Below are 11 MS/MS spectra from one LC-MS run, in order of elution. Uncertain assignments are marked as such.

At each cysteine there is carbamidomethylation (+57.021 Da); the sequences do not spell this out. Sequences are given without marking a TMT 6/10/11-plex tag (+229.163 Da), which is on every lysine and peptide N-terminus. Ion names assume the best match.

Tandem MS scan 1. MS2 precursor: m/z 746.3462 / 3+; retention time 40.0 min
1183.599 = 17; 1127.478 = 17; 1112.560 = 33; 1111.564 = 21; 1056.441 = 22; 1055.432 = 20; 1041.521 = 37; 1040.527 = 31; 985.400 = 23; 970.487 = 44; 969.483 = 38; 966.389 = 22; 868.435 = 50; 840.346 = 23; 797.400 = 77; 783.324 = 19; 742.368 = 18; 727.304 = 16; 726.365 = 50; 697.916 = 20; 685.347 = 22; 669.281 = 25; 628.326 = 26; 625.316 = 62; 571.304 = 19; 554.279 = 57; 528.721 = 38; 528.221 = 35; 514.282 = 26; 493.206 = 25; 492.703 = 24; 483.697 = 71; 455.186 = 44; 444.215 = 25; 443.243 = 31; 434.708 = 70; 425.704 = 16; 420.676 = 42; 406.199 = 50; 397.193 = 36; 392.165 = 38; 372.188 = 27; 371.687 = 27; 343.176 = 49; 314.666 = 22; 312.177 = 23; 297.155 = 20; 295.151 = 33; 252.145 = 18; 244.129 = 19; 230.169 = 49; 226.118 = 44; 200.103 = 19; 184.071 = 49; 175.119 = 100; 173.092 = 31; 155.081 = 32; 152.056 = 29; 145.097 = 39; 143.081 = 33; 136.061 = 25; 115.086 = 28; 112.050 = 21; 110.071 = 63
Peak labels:
- 175.119: y1+
- 797.400: y8+
- 110.071: H immonium
- 625.316: y6+
- 554.279: y5+
- 726.365: y7+
- 868.435: y9+
- 230.169: tag ion
- 970.487: y10+ isotope
- 226.118: int. AAT-H2O
- 969.483: y10+
- 1041.521: y11+ isotope
- 295.151: y2-NH3+
- 1040.527: y11+
- 443.243: b3-H3PO4+
- 628.326: b6-H3PO4+
- 514.282: b4-H3PO4+
- 669.281: b5+
- 840.346: b8+
- 312.177: y2+
- 966.389: b10-H2O+
- 1056.441: b11+ isotope
- 685.347: b7-H3PO4+
- 1111.564: y12+
- 1055.432: b11+
- 244.129: int. AAT
- 783.324: b7+
- 571.304: b5-H3PO4+
- 200.103: int. GAA
- 742.368: b8-H3PO4+
Candidate: GS(+79.97)SAGGGGSGAAAATAATAGGQHR
Match probability: 50%
Alternatives: GSS(+79.97)AGGGGSGAAAATAATAGGQHR [50%]
Localization is not certain.
Protein match: Interferon-related developmental regulator 1 (IFRD1, O00458)

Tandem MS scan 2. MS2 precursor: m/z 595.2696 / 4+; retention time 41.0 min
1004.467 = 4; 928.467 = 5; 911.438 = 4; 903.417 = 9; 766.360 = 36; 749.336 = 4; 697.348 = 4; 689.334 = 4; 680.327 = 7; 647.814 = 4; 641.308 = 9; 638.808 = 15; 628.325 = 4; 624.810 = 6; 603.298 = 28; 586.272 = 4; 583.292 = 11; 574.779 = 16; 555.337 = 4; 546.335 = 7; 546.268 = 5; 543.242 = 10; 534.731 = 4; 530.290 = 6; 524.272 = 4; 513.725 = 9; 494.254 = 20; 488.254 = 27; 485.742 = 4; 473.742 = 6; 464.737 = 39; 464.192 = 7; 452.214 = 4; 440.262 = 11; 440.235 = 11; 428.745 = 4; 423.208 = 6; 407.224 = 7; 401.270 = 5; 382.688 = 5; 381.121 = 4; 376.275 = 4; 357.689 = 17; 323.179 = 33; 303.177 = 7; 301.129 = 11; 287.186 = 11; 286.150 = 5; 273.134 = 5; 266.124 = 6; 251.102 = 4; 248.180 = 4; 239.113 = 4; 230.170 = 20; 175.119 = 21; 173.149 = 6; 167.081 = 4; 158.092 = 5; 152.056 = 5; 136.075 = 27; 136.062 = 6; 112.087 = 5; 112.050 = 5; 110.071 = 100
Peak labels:
- 110.071: H immonium
- 464.737: b7-H3PO4++
- 766.360: y5+
- 323.179: b4++
- 603.298: y4+
- 136.075: Y immonium
- 175.119: y1+
- 230.170: tag ion
- 357.689: b5-H3PO4++
- 574.779: b9-H3PO4++
- 638.808: b10-H3PO4++
- 301.129: int. HY
- 440.235: y3+
- 513.725: b7++
- 903.417: y6+
- 303.177: y2+
- 464.192: int. HYY
- 407.224: b6-H3PO4++
- 266.124: int. HQ
- 423.208: y3-NH3+
- 286.150: y2-NH3+
- 546.268: b8-H3PO4++
- 928.467: b7-H3PO4+
- 273.134: int. HY-CO
- 112.087: R-NH3 immonium
- 158.092: y1-NH3+
- 452.214: y6++
- 1004.467: y7+
- 749.336: y5-NH3+
- 586.272: y4-NH3+
- 239.113: int. TH
- 628.325: b4-NH3+
- 689.334: b11-H3PO4++
Candidate: GRSDS(+79.97)VDYGQTHYYHQR
Match probability: 98%
Modifications: phosphorylation on S5
Protein match: Protein Smaug homolog 1 (SAMD4A, Q9UPU9)

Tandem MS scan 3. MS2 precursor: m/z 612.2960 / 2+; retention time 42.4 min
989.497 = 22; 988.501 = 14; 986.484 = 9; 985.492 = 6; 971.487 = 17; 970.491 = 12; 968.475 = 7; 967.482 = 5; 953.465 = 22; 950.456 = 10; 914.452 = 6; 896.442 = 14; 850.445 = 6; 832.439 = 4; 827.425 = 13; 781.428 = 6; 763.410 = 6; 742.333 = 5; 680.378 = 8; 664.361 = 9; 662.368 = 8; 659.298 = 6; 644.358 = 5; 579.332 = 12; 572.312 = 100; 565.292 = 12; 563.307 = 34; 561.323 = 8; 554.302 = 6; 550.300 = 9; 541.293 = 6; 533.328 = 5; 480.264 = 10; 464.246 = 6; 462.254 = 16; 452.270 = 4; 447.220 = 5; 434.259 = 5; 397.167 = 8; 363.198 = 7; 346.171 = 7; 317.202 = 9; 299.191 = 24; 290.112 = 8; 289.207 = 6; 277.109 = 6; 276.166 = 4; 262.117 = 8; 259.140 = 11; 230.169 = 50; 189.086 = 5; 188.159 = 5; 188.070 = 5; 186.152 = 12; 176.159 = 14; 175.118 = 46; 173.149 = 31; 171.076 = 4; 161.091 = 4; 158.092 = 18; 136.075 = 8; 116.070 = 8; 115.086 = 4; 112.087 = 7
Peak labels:
- 230.169: tag ion
- 175.118: y1+
- 563.307: precursor-H3PO4++
- 158.092: y1-NH3+
- 462.254: b2-H3PO4+
- 827.425: y7+
- 565.292: y5+
- 259.140: y2-NH3+
- 664.361: y6+
- 136.075: Y immonium
- 397.167: b1+
- 561.323: b3-H3PO4+
- 662.368: b4-H3PO4+
- 112.087: R-NH3 immonium
- 346.171: y3-NH3+
- 363.198: y3+
- 464.246: y4+
- 763.410: b5-H3PO4+
- 659.298: b3+
- 850.445: b6-H3PO4+
- 742.333: b4-H2O+
- 447.220: y4-NH3+
- 276.166: y2+
Candidate: S(+79.97)YVTTSTR
Match probability: 99%
Modifications: phosphorylation on S1
Protein match: Vimentin (VIM, P08670)

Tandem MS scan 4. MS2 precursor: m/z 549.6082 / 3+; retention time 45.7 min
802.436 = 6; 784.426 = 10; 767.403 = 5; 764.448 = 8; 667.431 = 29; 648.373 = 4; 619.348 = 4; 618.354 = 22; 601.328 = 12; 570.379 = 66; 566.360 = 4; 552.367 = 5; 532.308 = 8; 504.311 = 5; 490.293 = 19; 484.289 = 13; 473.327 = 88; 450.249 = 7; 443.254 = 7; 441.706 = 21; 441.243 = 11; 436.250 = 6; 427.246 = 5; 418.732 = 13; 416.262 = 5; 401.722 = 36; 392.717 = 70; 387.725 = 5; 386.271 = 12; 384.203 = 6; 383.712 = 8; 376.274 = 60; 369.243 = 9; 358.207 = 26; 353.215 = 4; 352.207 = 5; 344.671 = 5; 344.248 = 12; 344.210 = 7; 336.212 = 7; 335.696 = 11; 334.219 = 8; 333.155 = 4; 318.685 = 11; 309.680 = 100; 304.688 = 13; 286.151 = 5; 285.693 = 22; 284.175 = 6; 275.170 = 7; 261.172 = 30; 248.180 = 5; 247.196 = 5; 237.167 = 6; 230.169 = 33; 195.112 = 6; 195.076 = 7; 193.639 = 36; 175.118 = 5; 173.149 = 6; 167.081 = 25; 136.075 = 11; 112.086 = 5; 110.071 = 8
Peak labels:
- 309.680: b3-H3PO4++
- 473.327: y2+
- 570.379: y3+
- 376.274: y1+
- 193.639: b1++
- 230.169: tag ion
- 667.431: y4+
- 358.207: b4-H3PO4++
- 285.693: y3++
- 618.354: b3-H3PO4+
- 441.706: b5-H3PO4++
- 386.271: b1+
- 136.075: Y immonium
- 532.308: b2-NH3+
- 334.219: y4++
- 275.170: b2++
- 195.112: int. PP
- 237.167: y2++
- 552.367: y3-H2O+
- 112.086: R-NH3 immonium
Candidate: RYS(+79.97)PS(+79.97)PPPK
Match probability: 99%
Modifications: phosphorylation on S3 and phosphorylation on S5
Protein match: Serine/arginine repetitive matrix protein 1 (SRRM1, Q8IYB3)

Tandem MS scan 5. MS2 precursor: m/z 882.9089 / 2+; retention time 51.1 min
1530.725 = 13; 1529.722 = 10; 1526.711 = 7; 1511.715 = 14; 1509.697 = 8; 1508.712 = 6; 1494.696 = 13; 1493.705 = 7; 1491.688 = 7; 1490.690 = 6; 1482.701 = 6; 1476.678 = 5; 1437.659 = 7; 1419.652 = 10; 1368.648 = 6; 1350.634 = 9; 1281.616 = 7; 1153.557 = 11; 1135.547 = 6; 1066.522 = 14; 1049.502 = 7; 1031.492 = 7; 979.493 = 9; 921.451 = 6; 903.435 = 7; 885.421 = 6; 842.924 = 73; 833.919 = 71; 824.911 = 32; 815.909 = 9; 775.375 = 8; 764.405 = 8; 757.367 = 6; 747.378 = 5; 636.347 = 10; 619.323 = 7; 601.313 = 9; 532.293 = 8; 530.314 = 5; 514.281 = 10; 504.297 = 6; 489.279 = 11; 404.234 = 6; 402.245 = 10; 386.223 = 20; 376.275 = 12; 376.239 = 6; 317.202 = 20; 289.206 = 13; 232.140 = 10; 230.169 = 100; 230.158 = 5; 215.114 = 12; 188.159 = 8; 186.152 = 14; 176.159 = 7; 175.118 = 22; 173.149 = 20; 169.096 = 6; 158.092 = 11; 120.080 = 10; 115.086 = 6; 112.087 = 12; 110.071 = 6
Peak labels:
- 230.169: tag ion
- 833.919: precursor-H3PO4++
- 175.118: y1+
- 386.223: b2-H2O+
- 317.202: b1+
- 1066.522: y10+
- 289.206: a1+
- 112.087: R-NH3 immonium
- 215.114: y2-NH3+
- 489.279: y5+
- 158.092: y1-NH3+
- 514.281: b3-H2O+
- 636.347: y6+
- 402.245: y4+
- 120.080: F immonium
- 232.140: y2+
- 979.493: y9+
- 1350.634: y13-H3PO4+
- 601.313: b4-H3PO4+
- 764.405: y7+
- 532.293: b3+
- 775.375: b6-H3PO4+
- 619.323: y6-NH3+
- 1049.502: y10-NH3+
- 903.435: b7-H3PO4+
- 1031.492: b8-H3PO4+
- 404.234: b2+
- 1135.547: y11-H3PO4+
- 504.297: a3+
- 376.239: a2+
- 747.378: y7-NH3+
Candidate: SSQS(+79.97)SSQQFSGIGR
Match probability: 65%
Alternatives: SS(+79.97)QSSSQQFSGIGR [20%]; SSQSS(+79.97)SQQFSGIGR [10%]
Localization is not certain.
Protein match: Probable ATP-dependent RNA helicase DDX17 (DDX17, Q92841)

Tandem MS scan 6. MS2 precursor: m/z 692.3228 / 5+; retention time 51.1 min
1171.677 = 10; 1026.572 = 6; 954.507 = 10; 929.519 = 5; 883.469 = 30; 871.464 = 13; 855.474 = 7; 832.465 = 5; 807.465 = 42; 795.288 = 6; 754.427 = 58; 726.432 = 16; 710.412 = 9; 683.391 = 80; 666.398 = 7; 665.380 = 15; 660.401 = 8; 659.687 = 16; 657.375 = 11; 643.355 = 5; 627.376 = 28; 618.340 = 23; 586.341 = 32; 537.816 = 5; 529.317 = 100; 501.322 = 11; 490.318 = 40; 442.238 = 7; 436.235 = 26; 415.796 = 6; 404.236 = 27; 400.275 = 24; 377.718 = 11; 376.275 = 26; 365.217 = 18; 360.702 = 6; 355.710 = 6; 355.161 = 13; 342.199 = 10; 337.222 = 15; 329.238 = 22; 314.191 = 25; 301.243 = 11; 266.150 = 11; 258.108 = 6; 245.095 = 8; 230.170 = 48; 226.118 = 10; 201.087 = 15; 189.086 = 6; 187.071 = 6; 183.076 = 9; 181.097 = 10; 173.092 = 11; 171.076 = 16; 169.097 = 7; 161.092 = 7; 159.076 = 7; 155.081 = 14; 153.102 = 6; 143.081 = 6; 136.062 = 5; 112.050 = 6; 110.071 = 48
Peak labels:
- 529.317: b3+
- 683.391: b5+
- 754.427: b6+
- 110.071: H immonium
- 230.170: tag ion
- 807.465: y5-CH4SO+
- 490.318: y2+
- 586.341: y9-CH4SO++
- 883.469: b7+
- 627.376: y3+
- 404.236: y5-CH4SO++
- 376.275: y1+
- 436.235: y5++
- 314.191: y3++
- 400.275: b2+
- 618.340: y9++
- 329.238: b1+
- 365.217: int. PPAV
- 726.432: a6+
- 171.076: int. ST-H2O
- 201.087: int. AE
- 665.380: b5-H2O+
- 155.081: int. PG
- 355.161: int. AEPG
- 871.464: y5+
- 173.092: int. AT
- 501.322: a3+
- 266.150: int. PPA
- 301.243: a1+
- 1171.677: y9-CH4SO+
- 954.507: b8+
- 226.118: int. PGA
- 183.076: int. AE-H2O
- 710.412: y4-CH4SO+
- 245.095: int. PM(+15.99)
- 161.092: int. ST-CO
- 159.076: int. TG
- 169.097: int. PA
- 855.474: a7+
- 258.108: int. GAE
- 189.086: int. ST
- 187.071: int. GE
Candidate: VAEPGAEATS(+79.97)STGEESGSEHPPAVPM(+15.99)HNK
Match probability: 20%
Alternatives: VAEPGAEAT(+79.97)SSTGEESGSEHPPAVPM(+15.99)HNK [15%]; VAEPGAEATSSTGEES(+79.97)GSEHPPAVPM(+15.99)HNK [15%]; VAEPGAEATSS(+79.97)TGEESGSEHPPAVPM(+15.99)HNK [15%]
Localization is not certain.

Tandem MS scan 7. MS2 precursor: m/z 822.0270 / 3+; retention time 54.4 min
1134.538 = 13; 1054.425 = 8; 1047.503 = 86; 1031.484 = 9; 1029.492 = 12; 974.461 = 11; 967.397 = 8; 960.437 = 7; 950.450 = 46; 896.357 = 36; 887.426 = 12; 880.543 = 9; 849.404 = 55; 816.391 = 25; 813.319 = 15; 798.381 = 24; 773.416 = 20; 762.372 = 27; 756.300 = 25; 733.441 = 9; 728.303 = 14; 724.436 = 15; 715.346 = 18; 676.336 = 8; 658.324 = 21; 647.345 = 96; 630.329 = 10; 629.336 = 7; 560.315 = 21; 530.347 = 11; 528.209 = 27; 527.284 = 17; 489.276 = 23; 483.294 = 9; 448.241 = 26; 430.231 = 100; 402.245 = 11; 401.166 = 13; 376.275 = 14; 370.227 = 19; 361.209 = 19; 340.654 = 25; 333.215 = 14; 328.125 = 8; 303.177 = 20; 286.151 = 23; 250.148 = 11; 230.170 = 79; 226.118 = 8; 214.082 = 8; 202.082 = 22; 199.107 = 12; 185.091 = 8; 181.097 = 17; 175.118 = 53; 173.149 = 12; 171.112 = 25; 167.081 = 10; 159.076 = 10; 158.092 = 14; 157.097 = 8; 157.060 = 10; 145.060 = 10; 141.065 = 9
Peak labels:
- 430.231: b2-H3PO4+
- 647.345: y6+
- 1047.503: y10+
- 230.170: tag ion
- 849.404: y8+
- 175.118: y1+
- 950.450: y9+
- 896.357: b6-H2O+
- 762.372: y7+
- 528.209: b2+
- 171.112: int. PT-CO
- 756.300: b4+
- 816.391: b6-H3PO4+
- 489.276: y4+
- 286.151: y2-NH3+
- 202.082: int. SN
- 658.324: b4-H3PO4+
- 560.315: y5+
- 303.177: y2+
- 361.209: b1+
- 715.346: b5-H3PO4+
- 527.284: b3-H3PO4+
- 181.097: int. PT-H2O
- 813.319: b5+
- 333.215: a1+
- 158.092: y1-NH3+
- 728.303: a4+
- 1134.538: y11+
- 401.166: int. PTSD
- 887.426: b7-H3PO4+
- 199.107: int. PT
- 1029.492: y10-H2O+
- 402.245: y3+
- 974.461: b8-H3PO4+
- 159.076: int. GT
- 145.060: int. SG
- 167.081: int. SP-H2O
- 1031.484: b9-H3PO4+
- 141.065: int. GT-H2O
- 967.397: b7-H2O+
- 157.097: int. SP-CO
- 1054.425: b8-H2O+
- 185.091: int. SP
- 629.336: y6-H2O+
Candidate: MS(+79.97)PMGTASGSNSPTSDSASVQR
Match probability: 99%
Modifications: phosphorylation on S2
Protein match: AN1-type zinc finger protein 5 (ZFAND5, O76080)

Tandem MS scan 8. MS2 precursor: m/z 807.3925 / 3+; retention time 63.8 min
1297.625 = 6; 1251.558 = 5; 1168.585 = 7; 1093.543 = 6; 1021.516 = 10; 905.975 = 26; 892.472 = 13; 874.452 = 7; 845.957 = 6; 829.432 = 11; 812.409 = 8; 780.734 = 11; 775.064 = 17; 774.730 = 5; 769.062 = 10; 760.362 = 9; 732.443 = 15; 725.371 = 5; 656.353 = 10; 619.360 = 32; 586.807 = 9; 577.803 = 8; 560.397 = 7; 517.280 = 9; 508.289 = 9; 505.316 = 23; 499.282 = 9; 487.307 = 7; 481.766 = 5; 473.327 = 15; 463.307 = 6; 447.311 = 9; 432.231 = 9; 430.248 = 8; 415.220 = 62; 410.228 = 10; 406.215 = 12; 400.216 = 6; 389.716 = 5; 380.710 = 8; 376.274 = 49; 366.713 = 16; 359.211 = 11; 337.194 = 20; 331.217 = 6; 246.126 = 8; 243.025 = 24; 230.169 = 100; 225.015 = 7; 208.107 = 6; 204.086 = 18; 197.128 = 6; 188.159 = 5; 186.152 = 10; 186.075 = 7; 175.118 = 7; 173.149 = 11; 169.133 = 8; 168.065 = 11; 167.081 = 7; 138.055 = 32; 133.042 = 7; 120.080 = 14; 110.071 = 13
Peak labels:
- 230.169: tag ion
- 415.220: b6-H3PO4++
- 376.274: y1+
- 619.360: y3+
- 505.316: y2+
- 337.194: b4++
- 732.443: y4+
- 120.080: F immonium
- 892.472: y5+
- 829.432: b6-H3PO4+
- 359.211: b1+
- 656.353: b4-NH3+
- 1021.516: y6+
- 517.280: b3+
- 577.803: b9-H3PO4++
- 430.248: b2+
- 380.710: b5++
- 1168.585: y7+
- 487.307: y2-H2O+
- 133.042: C(cam) immonium
- 1297.625: y8+
- 331.217: a1+
- 774.730: precursor-H3PO4+++
Candidate: EASRSS(+79.97)PVEFECINEK
Match probability: 95%
Modifications: phosphorylation on S6
Protein match: Copine-3 (CPNE3, O75131)

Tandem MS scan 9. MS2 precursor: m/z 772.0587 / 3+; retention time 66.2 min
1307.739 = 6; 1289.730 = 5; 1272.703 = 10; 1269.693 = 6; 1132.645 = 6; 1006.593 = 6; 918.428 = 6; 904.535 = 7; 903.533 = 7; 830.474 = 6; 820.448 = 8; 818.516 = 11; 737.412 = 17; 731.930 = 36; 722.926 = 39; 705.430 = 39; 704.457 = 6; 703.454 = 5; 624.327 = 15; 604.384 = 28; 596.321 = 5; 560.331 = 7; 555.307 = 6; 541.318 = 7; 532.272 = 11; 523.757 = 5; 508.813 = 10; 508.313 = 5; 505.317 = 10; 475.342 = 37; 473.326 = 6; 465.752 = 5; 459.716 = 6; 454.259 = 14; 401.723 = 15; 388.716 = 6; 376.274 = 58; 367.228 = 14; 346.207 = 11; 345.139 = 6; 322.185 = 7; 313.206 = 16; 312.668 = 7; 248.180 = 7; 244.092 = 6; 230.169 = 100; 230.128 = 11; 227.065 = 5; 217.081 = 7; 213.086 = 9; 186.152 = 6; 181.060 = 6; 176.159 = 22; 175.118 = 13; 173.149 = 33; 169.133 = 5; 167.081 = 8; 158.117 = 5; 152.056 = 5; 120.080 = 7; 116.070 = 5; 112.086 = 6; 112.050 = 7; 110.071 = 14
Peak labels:
- 230.169: tag ion
- 376.274: y1+
- 705.430: y4+
- 475.342: y2+
- 604.384: y3+
- 737.412: b5-H3PO4+
- 624.327: b4-H3PO4+
- 454.259: b2+
- 367.228: b1+
- 110.071: H immonium
- 818.516: y5+
- 312.668: b4-H3PO4++
- 555.307: b3+
- 1006.593: y7+
- 459.716: b6-H2O++
- 918.428: b6-H2O+
- 345.139: int. TQD
Candidate: HSTS(+79.97)LTQDESTLTEVK
Match probability: 90%
Modifications: phosphorylation on S4
Protein match: Zinc finger protein 90 homolog (ZFP90, Q8TF47)

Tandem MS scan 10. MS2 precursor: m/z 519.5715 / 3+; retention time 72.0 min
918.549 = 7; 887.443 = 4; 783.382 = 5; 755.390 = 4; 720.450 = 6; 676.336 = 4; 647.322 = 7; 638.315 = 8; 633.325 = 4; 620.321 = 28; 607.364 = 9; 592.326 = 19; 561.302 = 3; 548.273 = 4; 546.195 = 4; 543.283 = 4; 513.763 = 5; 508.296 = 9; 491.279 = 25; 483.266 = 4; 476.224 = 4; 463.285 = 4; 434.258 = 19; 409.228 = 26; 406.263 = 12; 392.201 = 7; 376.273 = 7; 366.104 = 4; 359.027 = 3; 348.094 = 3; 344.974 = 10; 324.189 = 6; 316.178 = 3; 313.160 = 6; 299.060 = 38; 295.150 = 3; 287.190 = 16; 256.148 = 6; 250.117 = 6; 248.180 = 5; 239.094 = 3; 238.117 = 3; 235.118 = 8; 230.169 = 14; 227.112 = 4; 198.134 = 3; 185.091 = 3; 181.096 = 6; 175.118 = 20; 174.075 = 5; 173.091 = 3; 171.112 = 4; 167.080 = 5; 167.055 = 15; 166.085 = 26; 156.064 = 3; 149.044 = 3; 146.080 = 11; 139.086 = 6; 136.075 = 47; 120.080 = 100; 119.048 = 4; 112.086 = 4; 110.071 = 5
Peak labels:
- 120.080: F immonium
- 136.075: Y immonium
- 620.321: b4+
- 166.085: y1+
- 491.279: b3+
- 434.258: b2+
- 592.326: a4+
- 287.190: b1+
- 230.169: tag ion
- 406.263: a2+
- 647.322: b10-H3PO4++
- 783.382: b5+
- 513.763: b7++
- 548.273: b8-H3PO4++
- 463.285: a3+
- 755.390: a5+
- 366.104: int. S(+79.97)PT
- 676.336: y6-H3PO4+
- 112.086: R-NH3 immonium
- 348.094: int. S(+79.97)PT-H2O
Candidate: GFGEYSRS(+79.97)PTF
Match probability: 90%
Modifications: phosphorylation on S8
Protein match: BRCA1-A complex subunit Abraxas 1 (ABRAXAS1, Q6UWZ7)

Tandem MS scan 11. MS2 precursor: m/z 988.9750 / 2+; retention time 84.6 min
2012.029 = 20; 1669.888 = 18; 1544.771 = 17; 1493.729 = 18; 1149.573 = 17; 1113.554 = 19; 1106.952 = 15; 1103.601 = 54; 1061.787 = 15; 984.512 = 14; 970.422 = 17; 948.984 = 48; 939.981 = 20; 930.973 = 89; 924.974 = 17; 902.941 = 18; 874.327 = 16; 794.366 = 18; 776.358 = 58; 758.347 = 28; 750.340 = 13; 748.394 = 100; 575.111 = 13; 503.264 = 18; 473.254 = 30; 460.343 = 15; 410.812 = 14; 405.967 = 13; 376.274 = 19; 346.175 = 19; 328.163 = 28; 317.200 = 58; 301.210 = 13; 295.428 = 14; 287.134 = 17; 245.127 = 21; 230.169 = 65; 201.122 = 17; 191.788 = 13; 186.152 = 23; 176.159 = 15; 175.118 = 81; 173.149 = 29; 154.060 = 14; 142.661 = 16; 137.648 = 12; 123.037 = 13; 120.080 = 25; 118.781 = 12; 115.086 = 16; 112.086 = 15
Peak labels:
- 748.394: y6+
- 175.118: y1+
- 230.169: tag ion
- 776.358: b6-H3PO4+
- 317.200: b1+
- 1103.601: y9+
- 473.254: b3-H3PO4+
- 328.163: int. PFT-H2O
- 120.080: F immonium
- 939.981: precursor-H3PO4++
- 346.175: int. PFT
- 1493.729: y13+
- 287.134: y2-NH3+
- 874.327: b6+
- 112.086: R-NH3 immonium
Candidate: SS(+79.97)STSDILEPFTVER
Match probability: 60%
Alternatives: SSS(+79.97)TSDILEPFTVER [20%]; SSST(+79.97)SDILEPFTVER [5%]
Localization is not certain.
Protein match: Ral GTPase-activating protein subunit alpha-1 (RALGAPA1, Q6GYQ0)

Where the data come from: The biological material was derived from Homo sapiens. Proteins were proteolysed with trypsin. Recorded on Q Exactive.